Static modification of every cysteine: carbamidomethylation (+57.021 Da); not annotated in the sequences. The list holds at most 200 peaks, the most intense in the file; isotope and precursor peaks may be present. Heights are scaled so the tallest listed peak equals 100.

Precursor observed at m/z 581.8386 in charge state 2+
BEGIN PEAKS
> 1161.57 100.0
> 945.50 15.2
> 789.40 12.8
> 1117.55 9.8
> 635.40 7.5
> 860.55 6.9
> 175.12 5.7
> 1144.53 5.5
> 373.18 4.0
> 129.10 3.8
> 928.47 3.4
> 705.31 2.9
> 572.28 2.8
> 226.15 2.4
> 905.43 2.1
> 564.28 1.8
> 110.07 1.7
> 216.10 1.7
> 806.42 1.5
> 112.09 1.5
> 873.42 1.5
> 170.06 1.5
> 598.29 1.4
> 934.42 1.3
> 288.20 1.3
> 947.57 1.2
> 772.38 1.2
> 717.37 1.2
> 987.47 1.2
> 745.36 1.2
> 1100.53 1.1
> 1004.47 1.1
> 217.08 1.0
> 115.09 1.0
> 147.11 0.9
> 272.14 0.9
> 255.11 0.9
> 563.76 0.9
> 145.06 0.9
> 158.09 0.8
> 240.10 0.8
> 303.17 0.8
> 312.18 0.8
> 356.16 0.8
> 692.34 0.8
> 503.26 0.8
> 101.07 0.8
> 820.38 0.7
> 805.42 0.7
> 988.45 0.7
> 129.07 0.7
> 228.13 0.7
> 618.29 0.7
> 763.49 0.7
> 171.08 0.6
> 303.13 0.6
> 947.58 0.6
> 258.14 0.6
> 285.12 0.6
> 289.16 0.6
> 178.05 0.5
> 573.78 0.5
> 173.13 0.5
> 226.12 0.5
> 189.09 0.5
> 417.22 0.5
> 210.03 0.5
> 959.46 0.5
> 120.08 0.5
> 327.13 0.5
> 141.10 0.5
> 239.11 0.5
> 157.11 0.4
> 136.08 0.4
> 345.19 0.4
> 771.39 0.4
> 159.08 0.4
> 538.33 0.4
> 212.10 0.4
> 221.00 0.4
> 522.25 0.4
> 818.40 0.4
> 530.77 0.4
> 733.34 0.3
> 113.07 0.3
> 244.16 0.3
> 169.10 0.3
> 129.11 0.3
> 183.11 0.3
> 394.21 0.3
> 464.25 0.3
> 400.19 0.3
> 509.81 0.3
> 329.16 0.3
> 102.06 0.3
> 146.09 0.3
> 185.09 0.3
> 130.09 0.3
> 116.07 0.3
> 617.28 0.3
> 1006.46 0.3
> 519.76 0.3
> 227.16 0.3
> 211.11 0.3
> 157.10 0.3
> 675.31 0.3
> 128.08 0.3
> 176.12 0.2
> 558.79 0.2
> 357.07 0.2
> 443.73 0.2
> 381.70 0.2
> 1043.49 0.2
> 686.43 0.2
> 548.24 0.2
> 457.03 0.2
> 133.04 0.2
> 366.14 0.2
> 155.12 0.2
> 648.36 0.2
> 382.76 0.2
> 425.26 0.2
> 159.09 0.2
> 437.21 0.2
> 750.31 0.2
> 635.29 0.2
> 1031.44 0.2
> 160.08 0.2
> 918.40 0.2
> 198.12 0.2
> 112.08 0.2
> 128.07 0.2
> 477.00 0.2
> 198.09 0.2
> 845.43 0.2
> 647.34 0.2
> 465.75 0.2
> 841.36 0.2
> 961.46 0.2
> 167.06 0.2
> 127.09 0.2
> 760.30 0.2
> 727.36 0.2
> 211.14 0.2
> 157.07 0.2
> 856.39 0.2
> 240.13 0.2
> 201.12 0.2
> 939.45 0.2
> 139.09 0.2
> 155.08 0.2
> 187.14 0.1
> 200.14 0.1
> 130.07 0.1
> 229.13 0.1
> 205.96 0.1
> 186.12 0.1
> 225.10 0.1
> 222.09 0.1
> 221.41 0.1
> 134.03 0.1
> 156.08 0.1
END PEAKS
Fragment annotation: imm. H at 110.07 | imm. R-NH3 at 112.09 | imm. R at 129.11 | b2 at 145.06 | y1-H2O at 157.11 | y1-NH3 at 158.09 | y1 at 175.12 | y1 iso1 at 176.12 | b3-H2O at 198.09 | b3 at 216.10 | b4-H2O at 285.12 | b4 at 303.13 | y2 at 312.18 | y3 at 425.26 | y9(2+) at 509.81 | y5 at 635.40 | y6 at 763.49 | y7 at 860.55 | y8 at 947.58
Assignment: SGASPKPLIHR (confidence 90%)
Mods: none | Elemental formula: C51H87N17O14 | Precursor error: +0.7 ppm | Matched intensity: 12% | Observed mass: 1161.663 Da

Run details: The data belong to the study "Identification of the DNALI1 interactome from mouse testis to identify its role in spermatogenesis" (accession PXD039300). Source species: Mus musculus. Testis lysate immunoprecipitated with anti-DNALI1 antibody and protein A/G beads; eluates acetone-precipitated, trypsin-digested; nanoLC on C18 PepMap 25 cm column, 53 min gradient, Orbitrap Fusion, HCD data-dependent acquisition. The sample: material: testis; genotype: wild type; treatment: anti-DNALI1 immunoprecipitation; extract: anti-DNALI1 immunoprecipitate; method: Orbitrap Fusion HCD DDA. Enzyme: trypsin. Charge deconvolution was applied to those fragments whose charge was readable.